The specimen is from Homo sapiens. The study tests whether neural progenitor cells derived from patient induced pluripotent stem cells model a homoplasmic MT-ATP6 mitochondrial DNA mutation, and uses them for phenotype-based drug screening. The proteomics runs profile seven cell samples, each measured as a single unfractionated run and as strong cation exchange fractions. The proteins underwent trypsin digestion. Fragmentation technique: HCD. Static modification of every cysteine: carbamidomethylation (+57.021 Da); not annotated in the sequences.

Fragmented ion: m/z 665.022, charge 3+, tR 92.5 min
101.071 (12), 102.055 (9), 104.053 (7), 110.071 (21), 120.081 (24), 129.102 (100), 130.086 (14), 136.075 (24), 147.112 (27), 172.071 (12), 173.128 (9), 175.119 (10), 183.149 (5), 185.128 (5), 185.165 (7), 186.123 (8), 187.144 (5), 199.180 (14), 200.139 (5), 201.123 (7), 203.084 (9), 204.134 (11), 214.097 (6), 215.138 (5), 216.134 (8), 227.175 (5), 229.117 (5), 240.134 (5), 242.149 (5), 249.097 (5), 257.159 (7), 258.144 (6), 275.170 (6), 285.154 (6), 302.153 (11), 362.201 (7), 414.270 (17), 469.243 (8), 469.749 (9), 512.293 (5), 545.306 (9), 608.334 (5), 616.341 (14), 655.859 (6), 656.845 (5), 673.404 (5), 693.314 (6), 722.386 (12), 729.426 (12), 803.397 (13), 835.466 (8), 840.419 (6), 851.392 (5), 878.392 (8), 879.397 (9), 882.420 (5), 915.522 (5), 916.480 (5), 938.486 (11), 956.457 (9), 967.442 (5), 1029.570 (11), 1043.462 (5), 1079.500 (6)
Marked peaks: 101.07 (imm(Q)) | 102.06 (imm(E)) | 104.05 (imm(M)) | 129.10 (y1-18) | 130.09 (y1-17) | 136.08 (imm(Y)) | 147.11 (y1) | 186.12 (y2-18) | 200.14 (b2) | 204.13 (y2) | 302.15 (internal AMV) | 414.27 (y4) | 545.31 (y5) | 673.40 (y6) | 851.39 (b7) | 1029.57 (y9) | 1079.50 (b9)
ID: KAMVEYEIDLQKMPLGK
Certainty: 99%
Mods: none
Theoretical neutral mass: 1992.0424 Da
Source protein: Poly [ADP-ribose] polymerase 1 (PARP1, P09874)
Position in protein: 684-700
Species: Homo sapiens
Order not fixed by the main ion series: K1-A2, M3-E7, L10-Q11, P14-L15